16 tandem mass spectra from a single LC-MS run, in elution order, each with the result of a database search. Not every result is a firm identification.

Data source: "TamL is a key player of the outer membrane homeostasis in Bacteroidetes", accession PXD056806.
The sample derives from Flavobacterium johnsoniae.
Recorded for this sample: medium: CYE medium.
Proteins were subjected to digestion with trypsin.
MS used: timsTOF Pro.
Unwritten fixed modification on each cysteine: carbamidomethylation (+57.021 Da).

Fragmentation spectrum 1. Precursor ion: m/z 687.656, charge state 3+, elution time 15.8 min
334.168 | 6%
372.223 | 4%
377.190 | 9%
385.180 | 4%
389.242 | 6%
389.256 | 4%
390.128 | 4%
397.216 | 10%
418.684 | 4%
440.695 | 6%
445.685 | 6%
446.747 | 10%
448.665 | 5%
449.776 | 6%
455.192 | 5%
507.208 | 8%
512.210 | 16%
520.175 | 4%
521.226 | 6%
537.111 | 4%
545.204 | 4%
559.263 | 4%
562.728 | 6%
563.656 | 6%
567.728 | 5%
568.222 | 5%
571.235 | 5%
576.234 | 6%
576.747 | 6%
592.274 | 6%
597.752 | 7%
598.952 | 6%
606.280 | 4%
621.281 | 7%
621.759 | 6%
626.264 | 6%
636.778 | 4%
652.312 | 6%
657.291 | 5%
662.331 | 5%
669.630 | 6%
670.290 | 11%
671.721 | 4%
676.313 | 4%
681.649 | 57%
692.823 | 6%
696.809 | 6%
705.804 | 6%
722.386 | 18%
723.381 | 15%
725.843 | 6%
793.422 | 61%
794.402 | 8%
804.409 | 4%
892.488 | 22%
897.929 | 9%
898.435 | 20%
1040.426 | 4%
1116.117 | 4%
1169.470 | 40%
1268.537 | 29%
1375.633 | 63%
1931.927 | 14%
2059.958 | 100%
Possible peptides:
  EHKSEENADEVAAFDNKK (prob. 0.99)
PTMs: none; Molecular formula: C86H133N25O34; Cleavages seen: 9 of 17; Neutral mass: 2059.946 Da; Order not shown by the fragments: K3-E5, E6-D9, F14-D15, N16-K18
Assigned peaks: 372.223 y3-NH3+; 377.190 b3-H2O+; 389.256 y3+; 397.216 y7++; 418.684 b7-H2O++; 446.747 y8++; 512.210 b9-NH3++; 576.234 b10-H2O++; 598.952 y16+++; 626.264 b11-NH3++; 652.312 y12-H2O++; 670.290 b12++; 681.649 p-H2O+++; 696.809 b13-H2O++; 705.804 b13++; 722.386 y6+; 725.843 y13++; 793.422 y7+; 892.488 y8+; 897.929 y16++; 898.435 y16++ isotope; 1040.426 b9+; 1169.470 b10+; 1268.537 b11+; 1931.927 y17+

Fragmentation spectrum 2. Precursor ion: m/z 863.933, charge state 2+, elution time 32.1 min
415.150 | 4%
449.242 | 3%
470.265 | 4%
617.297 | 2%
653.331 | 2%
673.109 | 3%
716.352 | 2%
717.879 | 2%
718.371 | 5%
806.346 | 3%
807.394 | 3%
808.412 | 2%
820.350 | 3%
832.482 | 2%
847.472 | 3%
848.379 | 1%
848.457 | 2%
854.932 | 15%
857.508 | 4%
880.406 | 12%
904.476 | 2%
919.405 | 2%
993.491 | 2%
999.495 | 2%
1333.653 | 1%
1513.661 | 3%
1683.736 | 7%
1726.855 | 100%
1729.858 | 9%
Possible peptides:
  EYKVDVIGGDTTSSQK (prob. 0.90)
PTMs: none; Molecular formula: C73H119N19O29; Cleavages seen: 5 of 15; Neutral mass: 1725.851 Da; Order not shown by the fragments: E1-Y2, K3-V6, G9-T12, S13-K16
Assigned peaks: 449.242 y4+; 617.297 b5-H2O+; 716.352 b6-H2O+; 717.879 y14++; 806.346 y8-NH3+; 847.472 b7+; 854.932 p-H2O++; 880.406 y9+; 904.476 b8+; 993.491 y10+; 1726.855 p+

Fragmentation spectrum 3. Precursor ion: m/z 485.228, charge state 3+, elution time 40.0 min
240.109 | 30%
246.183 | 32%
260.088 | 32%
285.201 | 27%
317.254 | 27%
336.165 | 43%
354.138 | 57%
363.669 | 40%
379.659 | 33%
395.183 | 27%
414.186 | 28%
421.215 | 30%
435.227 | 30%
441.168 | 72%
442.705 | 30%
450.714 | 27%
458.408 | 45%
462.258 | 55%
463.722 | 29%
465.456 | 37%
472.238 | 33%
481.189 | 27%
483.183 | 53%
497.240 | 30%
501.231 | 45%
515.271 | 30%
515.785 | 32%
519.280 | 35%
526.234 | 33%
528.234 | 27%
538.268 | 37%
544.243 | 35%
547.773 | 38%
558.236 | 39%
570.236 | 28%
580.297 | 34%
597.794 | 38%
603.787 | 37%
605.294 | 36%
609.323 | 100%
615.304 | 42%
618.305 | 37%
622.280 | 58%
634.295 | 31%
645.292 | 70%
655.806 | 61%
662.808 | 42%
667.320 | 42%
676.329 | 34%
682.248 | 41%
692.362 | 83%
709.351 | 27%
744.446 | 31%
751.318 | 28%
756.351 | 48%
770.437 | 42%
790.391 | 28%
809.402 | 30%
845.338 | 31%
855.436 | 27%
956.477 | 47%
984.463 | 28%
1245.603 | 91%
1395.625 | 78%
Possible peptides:
  GSDTHSLM[Oxidation]FTDVK (prob. 0.99)
PTMs: oxidation on M8; Molecular formula: C61H96N16O23S; Cleavages seen: 7 of 12; Neutral mass: 1452.662 Da; Order not shown by the fragments: G1-D3, T4-H5, T10-D11, V12-K13
Assigned peaks: 246.183 y2+; 260.088 b3+; 435.227 y7++; 462.258 y4+; 538.268 y9-H2O++; 597.794 y10++; 609.323 y5+; 692.362 y6-CH4SO+; 756.351 y6+; 845.338 b8+; 956.477 y8+

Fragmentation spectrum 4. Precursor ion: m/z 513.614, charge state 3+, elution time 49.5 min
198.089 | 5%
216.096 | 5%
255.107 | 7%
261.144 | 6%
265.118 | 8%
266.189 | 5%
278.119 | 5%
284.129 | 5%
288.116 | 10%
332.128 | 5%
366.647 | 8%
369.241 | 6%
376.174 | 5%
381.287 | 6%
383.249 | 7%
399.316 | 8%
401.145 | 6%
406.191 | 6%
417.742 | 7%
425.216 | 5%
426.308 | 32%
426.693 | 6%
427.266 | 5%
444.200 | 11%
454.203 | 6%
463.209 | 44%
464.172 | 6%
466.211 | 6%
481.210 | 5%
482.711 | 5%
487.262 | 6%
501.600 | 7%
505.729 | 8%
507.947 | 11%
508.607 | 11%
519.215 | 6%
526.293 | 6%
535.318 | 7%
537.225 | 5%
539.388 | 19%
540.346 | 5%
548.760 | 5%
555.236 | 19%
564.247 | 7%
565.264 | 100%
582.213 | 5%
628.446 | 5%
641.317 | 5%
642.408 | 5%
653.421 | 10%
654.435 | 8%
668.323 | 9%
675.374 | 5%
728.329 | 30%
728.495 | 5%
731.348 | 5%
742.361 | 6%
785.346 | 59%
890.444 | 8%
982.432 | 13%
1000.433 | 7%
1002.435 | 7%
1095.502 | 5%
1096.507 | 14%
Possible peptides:
  KIALIGGTGYTGEMK (prob. 0.90)
PTMs: none; Molecular formula: C68H115N17O21S; Cleavages seen: 5 of 14; Neutral mass: 1537.820 Da; Order not shown by the fragments: K1-L4, G6-T8, T11-K15
Assigned peaks: 198.089 GGT-H2O internal; 216.096 GGT internal; 265.118 YT internal; 288.116 TGE internal; 426.308 b4+; 463.209 y9-H2O++; 507.947 p-NH3+++; 539.388 b5+; 548.760 y11-NH3++; 565.264 y5+; 728.329 y6+; 785.346 y7+; 982.432 y10-H2O+; 1000.433 y10+; 1095.502 y11-H2O+; 1096.507 y11-NH3+

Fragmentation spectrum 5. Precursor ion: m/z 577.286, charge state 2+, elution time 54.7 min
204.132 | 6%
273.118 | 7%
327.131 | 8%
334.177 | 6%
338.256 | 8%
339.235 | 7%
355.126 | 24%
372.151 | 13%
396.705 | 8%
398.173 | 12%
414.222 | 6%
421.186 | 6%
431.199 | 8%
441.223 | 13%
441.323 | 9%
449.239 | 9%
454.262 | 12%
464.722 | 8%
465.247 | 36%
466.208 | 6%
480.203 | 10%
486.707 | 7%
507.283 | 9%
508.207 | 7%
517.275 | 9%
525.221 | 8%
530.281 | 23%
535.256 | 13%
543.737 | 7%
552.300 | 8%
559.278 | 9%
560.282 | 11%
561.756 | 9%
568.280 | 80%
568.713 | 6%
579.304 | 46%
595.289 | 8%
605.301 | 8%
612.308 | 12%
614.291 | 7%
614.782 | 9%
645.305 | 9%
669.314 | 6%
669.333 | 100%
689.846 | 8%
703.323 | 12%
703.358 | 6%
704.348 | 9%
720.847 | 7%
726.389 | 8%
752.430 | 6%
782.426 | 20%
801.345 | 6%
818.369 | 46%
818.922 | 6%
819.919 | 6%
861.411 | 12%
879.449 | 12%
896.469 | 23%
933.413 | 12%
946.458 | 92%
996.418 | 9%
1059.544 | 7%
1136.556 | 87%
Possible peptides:
  QENLGFNFGK (prob. 0.99)
PTMs: none; Molecular formula: C52H76N14O16; Cleavages seen: 6 of 9; Neutral mass: 1152.557 Da; Order not shown by the fragments: Q1-E2, N7-F8, G9-K10
Assigned peaks: 204.132 y2+; 334.177 y3-NH3+; 355.126 b3-NH3+; 372.151 b3+; 465.247 y4+; 466.208 GFNF internal; 525.221 b5-NH3+; 568.280 p-H2O++; 595.289 y5-NH3+; 612.308 y5+; 669.333 y6+; 782.426 y7+; 879.449 y8-NH3+; 896.469 y8+; 933.413 b8-NH3+

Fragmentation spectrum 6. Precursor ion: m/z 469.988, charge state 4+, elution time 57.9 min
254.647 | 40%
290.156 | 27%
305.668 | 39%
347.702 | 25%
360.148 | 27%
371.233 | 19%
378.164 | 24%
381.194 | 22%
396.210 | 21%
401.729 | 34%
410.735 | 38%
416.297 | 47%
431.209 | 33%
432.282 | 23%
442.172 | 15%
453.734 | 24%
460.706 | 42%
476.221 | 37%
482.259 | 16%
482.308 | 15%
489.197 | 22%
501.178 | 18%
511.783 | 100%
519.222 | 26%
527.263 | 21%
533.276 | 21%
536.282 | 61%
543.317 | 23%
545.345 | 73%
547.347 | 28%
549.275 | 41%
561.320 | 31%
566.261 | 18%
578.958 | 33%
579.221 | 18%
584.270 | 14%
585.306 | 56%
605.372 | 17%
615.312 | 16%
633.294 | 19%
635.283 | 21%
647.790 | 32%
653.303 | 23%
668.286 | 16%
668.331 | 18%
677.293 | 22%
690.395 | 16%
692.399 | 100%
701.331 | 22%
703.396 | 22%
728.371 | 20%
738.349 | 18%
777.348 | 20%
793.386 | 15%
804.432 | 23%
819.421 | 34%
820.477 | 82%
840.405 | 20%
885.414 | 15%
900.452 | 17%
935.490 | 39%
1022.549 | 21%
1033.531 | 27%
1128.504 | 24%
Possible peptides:
  GSGLHEVDFDQFEIKR (prob. 0.90)
PTMs: none; Molecular formula: C83H125N23O27; Cleavages seen: 5 of 15; Neutral mass: 1875.923 Da; Order not shown by the fragments: G1-F9, I14-R16
Assigned peaks: 401.729 y6-H2O++; 410.735 y6++; 416.297 y3+; 533.276 y8-NH3++; 545.345 y4+; 692.399 y5+; 777.348 b8-H2O+; 820.477 y6+; 935.490 y7+

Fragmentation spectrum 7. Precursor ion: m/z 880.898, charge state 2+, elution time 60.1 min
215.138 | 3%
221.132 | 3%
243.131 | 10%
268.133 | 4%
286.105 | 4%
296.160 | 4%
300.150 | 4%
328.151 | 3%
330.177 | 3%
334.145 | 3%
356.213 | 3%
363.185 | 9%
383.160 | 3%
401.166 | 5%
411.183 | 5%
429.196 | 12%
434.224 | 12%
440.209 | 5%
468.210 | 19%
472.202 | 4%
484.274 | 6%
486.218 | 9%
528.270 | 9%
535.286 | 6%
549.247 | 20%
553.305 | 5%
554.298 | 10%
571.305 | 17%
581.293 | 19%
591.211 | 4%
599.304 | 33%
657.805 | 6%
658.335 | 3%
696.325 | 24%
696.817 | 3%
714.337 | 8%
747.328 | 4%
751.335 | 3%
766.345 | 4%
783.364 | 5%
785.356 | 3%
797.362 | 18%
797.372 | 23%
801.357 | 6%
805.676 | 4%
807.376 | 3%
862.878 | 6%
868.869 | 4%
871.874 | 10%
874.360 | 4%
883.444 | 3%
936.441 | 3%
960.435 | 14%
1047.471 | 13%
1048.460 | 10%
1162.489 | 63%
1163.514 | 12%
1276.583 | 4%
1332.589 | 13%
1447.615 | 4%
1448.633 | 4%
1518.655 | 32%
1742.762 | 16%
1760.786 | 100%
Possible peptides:
  ELADGIDSYTFDASEK (prob. 0.99)
PTMs: none; Molecular formula: C76H113N17O31; Cleavages seen: 12 of 15; Neutral mass: 1759.781 Da; Order not shown by the fragments: E1-L2, S14-K16
Assigned peaks: 215.138 a2+; 243.131 b2+; 296.160 b3-H2O+; 363.185 y3+; 401.166 DGID internal; 411.183 b4-H2O+; 429.196 b4+; 434.224 y4+; 468.210 b5-H2O+; 472.202 y8-NH3++; 486.218 b5+; 549.247 y5+; 571.305 a6+; 581.293 b6-H2O+; 599.304 b6+; 657.805 y12-H2O++; 696.325 y6+; 714.337 b7+; 751.335 y14-NH3++; 783.364 b8-H2O+; 797.372 y7+; 801.357 b8+; 807.376 y15-H2O++; 871.874 p-H2O++; 960.435 y8+; 1047.471 y9+; 1162.489 y10+; 1332.589 y12+; 1447.615 y13+; 1518.655 y14+; 1760.786 p+

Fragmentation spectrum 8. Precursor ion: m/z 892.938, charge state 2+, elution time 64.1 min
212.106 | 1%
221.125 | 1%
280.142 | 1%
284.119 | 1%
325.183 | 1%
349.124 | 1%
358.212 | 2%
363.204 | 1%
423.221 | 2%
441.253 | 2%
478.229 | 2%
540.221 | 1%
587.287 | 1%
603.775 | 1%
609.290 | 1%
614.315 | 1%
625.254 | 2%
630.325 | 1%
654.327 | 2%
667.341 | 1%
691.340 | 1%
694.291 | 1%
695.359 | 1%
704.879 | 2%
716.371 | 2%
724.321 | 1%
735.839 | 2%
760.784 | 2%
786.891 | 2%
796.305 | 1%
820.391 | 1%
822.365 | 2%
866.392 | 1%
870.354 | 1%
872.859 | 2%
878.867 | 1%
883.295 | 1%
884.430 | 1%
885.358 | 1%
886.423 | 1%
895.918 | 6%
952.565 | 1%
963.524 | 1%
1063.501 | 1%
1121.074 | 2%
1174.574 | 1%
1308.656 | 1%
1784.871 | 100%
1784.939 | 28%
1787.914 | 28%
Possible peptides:
  KAYDSEGAQLIADFEK (prob. 0.90)
PTMs: none; Molecular formula: C79H121N19O28; Cleavages seen: 7 of 15; Neutral mass: 1783.861 Da; Order not shown by the fragments: K1-Y3, S5-E6, G7-A8, Q9-L10, A12-D13, F14-K16
Assigned peaks: 363.204 b3+; 423.221 y3+; 478.229 b4+; 609.290 y5+; 654.327 y12++; 694.291 b6+; 820.391 y15-NH3++; 822.365 b8+; 884.430 p-NH3++; 963.524 y8+; 1063.501 b10+; 1784.871 p+

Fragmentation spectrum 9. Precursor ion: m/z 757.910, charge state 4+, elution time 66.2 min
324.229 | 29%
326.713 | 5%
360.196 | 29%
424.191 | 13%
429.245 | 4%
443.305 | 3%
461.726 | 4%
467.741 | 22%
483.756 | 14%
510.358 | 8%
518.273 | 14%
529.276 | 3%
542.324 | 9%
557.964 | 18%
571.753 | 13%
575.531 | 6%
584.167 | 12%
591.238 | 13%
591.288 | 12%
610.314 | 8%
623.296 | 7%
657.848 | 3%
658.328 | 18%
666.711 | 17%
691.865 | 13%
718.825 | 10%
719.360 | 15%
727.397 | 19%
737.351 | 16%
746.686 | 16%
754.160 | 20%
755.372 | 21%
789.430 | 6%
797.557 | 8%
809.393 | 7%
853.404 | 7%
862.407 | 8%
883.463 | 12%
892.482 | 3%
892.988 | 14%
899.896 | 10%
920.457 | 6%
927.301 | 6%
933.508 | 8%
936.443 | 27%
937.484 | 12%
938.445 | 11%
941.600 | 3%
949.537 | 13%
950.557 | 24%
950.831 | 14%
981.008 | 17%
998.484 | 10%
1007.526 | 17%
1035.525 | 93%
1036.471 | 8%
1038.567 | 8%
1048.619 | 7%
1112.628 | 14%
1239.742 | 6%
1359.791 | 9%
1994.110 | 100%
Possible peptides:
  EAISHAQAAGVPIIFAINKVDKPNANPDK (prob. 0.90)
PTMs: none; Molecular formula: C135H218N38O41; Cleavages seen: 8 of 28; Neutral mass: 3027.611 Da; Order not shown by the fragments: E1-Q7, A8-G10, P12-I13, I14-V20, N24-K29
Assigned peaks: 324.229 PII internal; 424.191 SHAQ internal; 518.273 b11++; 591.288 b6-H2O+; 658.328 y6+; 719.360 b7-H2O+; 737.351 b7+; 755.372 y7+; 862.407 b9-NH3+; 883.463 y8+; 892.482 y16++; 936.443 b10+; 998.484 y9+; 1007.526 a11+; 1035.525 b11+; 1038.567 y19-NH3++; 1994.110 y18+

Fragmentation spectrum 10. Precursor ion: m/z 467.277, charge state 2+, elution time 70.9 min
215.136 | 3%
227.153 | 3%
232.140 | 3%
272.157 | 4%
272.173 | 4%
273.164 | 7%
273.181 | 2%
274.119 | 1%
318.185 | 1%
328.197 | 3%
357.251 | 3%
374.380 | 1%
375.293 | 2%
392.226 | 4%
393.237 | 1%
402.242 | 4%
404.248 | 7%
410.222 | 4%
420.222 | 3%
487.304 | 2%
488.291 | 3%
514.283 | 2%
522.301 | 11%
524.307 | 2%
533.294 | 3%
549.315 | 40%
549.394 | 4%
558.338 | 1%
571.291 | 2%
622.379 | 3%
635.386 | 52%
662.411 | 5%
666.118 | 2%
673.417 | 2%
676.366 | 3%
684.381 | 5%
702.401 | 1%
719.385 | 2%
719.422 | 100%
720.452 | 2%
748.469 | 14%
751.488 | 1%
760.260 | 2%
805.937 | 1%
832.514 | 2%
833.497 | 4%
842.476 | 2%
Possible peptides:
  TLGIFGLGR (prob. 0.99)
PTMs: none; Molecular formula: C43H72N12O11; Cleavages seen: 6 of 8; Neutral mass: 932.539 Da; Order not shown by the fragments: G6-L7, G8-R9
Assigned peaks: 215.136 b2+; 232.140 y2+; 272.157 b3+; 328.197 y3-NH3+; 402.242 y4+; 549.315 y5+; 662.411 y6+; 702.401 y7-NH3+; 719.422 y7+; 832.514 y8+

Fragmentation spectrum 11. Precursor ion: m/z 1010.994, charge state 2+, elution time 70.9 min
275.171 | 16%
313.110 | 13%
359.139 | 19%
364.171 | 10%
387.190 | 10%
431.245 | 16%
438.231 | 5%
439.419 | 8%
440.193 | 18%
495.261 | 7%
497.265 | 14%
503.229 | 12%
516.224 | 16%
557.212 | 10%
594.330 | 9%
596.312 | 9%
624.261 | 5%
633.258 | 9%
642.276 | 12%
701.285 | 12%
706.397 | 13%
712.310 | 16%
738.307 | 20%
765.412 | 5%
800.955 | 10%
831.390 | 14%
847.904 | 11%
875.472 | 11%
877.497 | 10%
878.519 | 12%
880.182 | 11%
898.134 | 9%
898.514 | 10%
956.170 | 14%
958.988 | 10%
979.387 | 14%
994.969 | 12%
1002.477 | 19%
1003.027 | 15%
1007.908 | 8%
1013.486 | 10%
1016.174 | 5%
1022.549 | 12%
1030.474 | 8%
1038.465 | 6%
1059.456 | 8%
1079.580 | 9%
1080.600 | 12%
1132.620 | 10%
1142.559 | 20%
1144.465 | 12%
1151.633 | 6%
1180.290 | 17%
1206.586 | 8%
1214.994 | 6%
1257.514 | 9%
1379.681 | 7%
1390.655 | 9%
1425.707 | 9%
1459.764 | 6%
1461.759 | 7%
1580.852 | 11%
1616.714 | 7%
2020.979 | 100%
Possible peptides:
  FEYTTDNAAMIGIVGYQK (prob. 0.90)
PTMs: none; Molecular formula: C91H137N21O29S; Cleavages seen: 7 of 17; Neutral mass: 2019.973 Da; Order not shown by the fragments: F1-T5, D6-A8, A9-M10, I11-I13, Q17-K18
Assigned peaks: 275.171 y2+; 438.231 y3+; 495.261 y4+; 594.330 y5+; 624.261 b5-H2O+; 642.276 b5+; 877.497 y8+; 1002.477 p-NH3++; 1079.580 y10+; 1144.465 b10+; 1379.681 y13+

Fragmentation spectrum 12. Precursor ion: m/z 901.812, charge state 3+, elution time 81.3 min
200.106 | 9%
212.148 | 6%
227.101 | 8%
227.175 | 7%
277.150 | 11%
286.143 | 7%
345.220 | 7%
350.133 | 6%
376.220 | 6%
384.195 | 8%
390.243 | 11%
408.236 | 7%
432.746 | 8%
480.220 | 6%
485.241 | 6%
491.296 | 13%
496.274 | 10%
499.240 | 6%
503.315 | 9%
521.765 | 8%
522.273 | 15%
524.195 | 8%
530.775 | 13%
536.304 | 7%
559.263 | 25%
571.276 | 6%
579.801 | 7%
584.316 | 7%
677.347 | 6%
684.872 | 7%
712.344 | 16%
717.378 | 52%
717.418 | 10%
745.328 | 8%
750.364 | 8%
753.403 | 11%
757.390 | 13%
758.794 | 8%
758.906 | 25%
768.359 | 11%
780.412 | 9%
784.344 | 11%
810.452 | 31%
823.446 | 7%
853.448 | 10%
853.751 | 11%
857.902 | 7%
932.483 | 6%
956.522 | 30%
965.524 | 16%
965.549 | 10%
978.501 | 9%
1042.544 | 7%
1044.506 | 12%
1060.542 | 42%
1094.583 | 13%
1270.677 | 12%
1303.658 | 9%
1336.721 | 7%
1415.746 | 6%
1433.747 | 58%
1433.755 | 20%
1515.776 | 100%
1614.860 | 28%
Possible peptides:
  IYLIGGNNSQPLPEIETFDLITQK (prob. 0.99)
PTMs: none; Molecular formula: C123H195N29O39; Cleavages seen: 12 of 23; Neutral mass: 2702.414 Da; Order not shown by the fragments: I1-Y2, G5-S9, P11-L12, E14-I15, D19-I21, T22-K24
Assigned peaks: 277.150 b2+; 376.220 y3+; 390.243 b3+; 432.746 y7++; 503.315 b4+; 717.378 y12++; 717.418 y6+; 932.483 b9+; 965.524 y8+; 978.501 y17-NH3++; 1042.544 b10-H2O+; 1060.542 b10+; 1094.583 y9+; 1270.677 b12+; 1336.721 y11+; 1415.746 y12-H2O+; 1433.755 y12+

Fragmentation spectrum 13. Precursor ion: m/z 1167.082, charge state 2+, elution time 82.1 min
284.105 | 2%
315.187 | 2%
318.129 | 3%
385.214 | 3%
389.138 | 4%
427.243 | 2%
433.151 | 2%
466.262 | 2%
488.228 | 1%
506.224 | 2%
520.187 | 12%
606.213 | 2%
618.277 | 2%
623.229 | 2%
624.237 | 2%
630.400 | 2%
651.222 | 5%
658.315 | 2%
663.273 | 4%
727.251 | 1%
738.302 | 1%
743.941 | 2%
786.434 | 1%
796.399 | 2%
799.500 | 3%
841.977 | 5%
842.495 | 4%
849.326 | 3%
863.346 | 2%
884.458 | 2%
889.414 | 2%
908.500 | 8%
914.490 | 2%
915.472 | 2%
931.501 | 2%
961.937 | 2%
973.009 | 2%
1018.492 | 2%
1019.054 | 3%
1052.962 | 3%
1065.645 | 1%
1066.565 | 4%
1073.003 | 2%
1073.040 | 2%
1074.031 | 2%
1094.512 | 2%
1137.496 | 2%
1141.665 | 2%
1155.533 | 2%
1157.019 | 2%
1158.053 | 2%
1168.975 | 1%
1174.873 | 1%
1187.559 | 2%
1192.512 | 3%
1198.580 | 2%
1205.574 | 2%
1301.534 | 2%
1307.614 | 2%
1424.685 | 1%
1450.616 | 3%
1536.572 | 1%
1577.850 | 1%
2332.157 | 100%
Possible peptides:
  SDWMMPTPFVLNDAVIIQQK (prob. 0.65)
  SDWMMPTPFVLNDAVLIQQK (prob. 0.25)
Neutral mass: 2332.149 Da
Assigned peaks under the best match: 520.187 b4+; 623.229 a5+; 651.222 b5+; 799.500 y7+; 841.977 y15++; 849.326 b7+; 973.009 y17++; 1141.665 y10+; 1192.512 b10+

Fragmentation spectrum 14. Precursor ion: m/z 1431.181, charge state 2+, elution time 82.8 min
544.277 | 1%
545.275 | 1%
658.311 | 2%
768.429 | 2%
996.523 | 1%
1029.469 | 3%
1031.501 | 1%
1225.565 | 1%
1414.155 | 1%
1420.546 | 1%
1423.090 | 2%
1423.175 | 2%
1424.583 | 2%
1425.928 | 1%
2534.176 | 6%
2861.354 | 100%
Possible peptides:
  EVVSPVSQAVGEMLENYLEENPNDAK (prob. 0.60)
  none of these (prob. 0.40)
Neutral mass: 2860.347 Da
Assigned peaks: 544.277 y5+; 658.311 y6+; 996.523 b10+; 1029.469 y9+; 2534.176 y23+

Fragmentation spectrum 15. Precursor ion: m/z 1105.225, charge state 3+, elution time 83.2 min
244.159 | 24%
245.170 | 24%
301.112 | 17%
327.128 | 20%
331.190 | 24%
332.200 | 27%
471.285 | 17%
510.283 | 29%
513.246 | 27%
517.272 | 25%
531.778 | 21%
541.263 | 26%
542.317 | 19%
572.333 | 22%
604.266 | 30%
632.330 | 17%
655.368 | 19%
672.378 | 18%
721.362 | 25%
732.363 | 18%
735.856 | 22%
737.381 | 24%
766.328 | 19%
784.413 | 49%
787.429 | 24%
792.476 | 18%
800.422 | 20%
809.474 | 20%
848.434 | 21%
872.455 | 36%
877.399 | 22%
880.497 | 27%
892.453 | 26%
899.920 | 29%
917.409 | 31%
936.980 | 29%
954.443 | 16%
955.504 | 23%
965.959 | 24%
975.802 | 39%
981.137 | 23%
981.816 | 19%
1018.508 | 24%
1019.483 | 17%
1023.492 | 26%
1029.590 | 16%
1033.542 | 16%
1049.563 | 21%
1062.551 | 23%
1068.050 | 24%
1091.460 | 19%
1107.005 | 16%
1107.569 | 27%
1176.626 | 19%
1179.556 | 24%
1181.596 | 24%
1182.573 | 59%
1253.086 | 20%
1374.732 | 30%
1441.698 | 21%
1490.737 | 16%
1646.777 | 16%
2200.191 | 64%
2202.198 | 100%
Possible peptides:
  ELIPAVSVFAGANFVGADNPYYFSPDGAISPK (prob. 0.90)
PTMs: none; Molecular formula: C155H225N35O46; Cleavages seen: 8 of 31; Neutral mass: 3312.653 Da; Order not shown by the fragments: E1-V8, A10-V15, G16-N19, P20-Y21, F23-S24, P25-D26, G27-K32
Assigned peaks: 572.333 y6+; 721.362 y13++; 784.413 y8+; 809.474 b8+; 899.920 y17++; 1018.508 y10+; 1107.005 y21-NH3++; 1179.556 y23++; 1181.596 y11+; 1253.086 y24++; 1441.698 y13+

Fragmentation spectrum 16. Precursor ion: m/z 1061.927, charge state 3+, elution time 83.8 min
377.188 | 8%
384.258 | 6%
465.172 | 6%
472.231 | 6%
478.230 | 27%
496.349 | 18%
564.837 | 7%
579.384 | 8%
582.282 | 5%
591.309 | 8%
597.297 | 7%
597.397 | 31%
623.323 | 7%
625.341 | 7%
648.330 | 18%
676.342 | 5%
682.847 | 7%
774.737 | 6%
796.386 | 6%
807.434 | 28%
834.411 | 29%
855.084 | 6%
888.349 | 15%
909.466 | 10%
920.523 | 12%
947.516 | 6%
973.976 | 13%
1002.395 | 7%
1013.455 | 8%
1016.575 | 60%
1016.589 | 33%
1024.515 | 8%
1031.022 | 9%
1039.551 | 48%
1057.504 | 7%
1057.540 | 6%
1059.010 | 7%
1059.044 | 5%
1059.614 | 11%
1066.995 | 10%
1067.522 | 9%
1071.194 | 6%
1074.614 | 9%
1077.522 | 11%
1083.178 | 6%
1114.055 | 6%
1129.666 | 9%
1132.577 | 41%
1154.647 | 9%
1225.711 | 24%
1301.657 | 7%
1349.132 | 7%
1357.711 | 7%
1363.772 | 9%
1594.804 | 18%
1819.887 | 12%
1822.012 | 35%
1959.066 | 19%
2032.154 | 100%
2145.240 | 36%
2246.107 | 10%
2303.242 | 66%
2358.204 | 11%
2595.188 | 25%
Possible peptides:
  NLEDVQNLLIPIPSGNQIPLSQLAEVQIK (prob. 0.60)
  none of these (prob. 0.40)
Neutral mass: 3182.759 Da
Assigned peaks: 564.837 y10++; 1016.575 y19++; 1039.551 b9+; 1129.666 y21++; 1225.711 y11+; 1822.012 y17+; 1959.066 b18+; 2032.154 y19+; 2145.240 y20+